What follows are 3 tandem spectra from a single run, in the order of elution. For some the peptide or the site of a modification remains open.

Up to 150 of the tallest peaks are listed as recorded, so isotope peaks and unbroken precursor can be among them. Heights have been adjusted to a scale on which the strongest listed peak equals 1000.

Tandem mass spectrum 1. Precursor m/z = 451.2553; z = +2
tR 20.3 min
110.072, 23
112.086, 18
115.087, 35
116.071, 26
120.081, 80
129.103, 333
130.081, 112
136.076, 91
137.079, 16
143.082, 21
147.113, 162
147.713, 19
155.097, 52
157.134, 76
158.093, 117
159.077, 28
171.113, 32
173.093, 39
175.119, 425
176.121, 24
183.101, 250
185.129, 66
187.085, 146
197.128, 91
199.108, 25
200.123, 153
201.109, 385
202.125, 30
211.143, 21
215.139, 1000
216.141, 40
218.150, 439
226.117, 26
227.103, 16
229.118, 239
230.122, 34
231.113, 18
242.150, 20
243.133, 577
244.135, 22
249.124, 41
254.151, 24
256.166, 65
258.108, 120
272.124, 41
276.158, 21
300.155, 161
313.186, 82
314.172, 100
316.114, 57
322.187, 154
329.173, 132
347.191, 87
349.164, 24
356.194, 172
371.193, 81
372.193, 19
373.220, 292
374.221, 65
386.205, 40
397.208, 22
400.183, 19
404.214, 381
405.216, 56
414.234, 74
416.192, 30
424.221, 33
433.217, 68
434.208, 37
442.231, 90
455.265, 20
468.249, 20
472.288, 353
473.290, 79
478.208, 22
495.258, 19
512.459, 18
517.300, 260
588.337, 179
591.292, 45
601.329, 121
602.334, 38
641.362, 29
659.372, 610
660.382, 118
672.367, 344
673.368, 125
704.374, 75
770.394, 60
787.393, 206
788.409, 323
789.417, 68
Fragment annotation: none
Candidates: unassigned
Precursor neutral mass: 900.496 Da

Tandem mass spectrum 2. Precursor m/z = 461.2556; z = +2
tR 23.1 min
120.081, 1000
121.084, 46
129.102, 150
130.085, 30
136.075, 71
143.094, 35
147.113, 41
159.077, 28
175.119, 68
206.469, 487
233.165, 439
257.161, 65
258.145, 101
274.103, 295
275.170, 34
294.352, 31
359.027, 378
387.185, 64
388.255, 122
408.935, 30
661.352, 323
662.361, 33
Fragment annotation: none
Candidates: no reliable match
Precursor neutral mass: 920.497 Da

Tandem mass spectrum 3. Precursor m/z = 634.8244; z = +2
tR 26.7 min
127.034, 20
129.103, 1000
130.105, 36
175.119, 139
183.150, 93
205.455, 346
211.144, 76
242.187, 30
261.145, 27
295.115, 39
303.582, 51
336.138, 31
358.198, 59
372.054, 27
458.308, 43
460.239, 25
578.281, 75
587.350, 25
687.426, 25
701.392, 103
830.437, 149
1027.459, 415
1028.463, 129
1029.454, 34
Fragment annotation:
- 830.437: y7
- 175.119: y1
- 701.392: y6
Candidates:
1. KM(ox)YEIEGNIR (0.70)
2. something unlisted (0.30)
Precursor neutral mass: 1267.634 Da

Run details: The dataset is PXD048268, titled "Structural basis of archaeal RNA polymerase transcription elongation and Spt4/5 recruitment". The sample material stems from Pyrococcus furiosus. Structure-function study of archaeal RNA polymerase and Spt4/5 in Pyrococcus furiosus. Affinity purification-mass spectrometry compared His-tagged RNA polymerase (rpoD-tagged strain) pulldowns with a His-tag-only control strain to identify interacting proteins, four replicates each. Conditions of this sample: material: His-tag affinity eluate from cell lysate; genotype: His-tagged rpoD (RNA polymerase subunit D); treatment: pulldown bait: His-tagged RNA polymerase; time: 12 hours growth; medium: half-strength SME with yeast extract, peptone, pyruvate; setting: 95 °C, anaerobic. Peptides were generated by digestion with trypsin. Data acquired on Q Exactive HF.